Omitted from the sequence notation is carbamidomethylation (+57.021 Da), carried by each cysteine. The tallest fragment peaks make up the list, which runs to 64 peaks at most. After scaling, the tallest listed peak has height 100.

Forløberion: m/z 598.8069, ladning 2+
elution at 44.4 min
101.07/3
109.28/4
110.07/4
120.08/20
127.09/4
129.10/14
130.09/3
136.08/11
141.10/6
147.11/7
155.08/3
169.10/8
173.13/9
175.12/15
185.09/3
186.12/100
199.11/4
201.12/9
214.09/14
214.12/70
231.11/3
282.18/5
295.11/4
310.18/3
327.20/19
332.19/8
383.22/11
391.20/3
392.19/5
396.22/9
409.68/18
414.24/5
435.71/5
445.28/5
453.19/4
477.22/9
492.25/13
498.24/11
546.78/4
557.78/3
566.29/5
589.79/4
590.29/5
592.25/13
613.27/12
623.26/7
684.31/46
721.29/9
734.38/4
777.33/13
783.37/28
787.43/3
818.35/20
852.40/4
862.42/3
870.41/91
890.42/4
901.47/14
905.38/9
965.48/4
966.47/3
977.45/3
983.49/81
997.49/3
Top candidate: NVLSVADDAHR 0.99
Elemental formula: C49H81N17O18
Calculated mass: 1195.5945 Da
Precursor neutral mass: 1195.599 Da
Residues whose order the peaks leave open: N1-V2, A9-H10
Fragment matches:
y1 +R: 175.12
y3 +AH: 383.22
y4 +D: 498.24
y5 +D: 613.27
y6 +A: 684.31
y7 +V: 783.37
y7++: 392.19
y8 +S: 870.41
y8++: 435.71
y9 +L: 983.49
y9++: 492.25
b2 +NV: 214.12
b3 +L: 327.20
b4 +S: 414.24
y8-H2O: 852.40
y9-H2O: 965.48
y9-NH3: 966.47
b3-NH3: 310.18
b4-H2O: 396.22
a2: 186.12
p-NH3++: 590.29
internal LS-CO: 173.13
internal LS: 201.12
immonium H: 110.07
Another precursor seems to contribute: FM[+15.9949]NNEVIGQK (2+), giving y1 147.11, b2 295.11, y3 332.19, y4 445.28, y7 787.43, y8 901.47

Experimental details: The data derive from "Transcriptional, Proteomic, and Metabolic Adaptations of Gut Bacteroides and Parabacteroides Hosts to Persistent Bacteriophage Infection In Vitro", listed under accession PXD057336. The proteins were cleaved with trypsin. Fragment spectra were generated by HCD and measured on Orbitrap Exploris 480.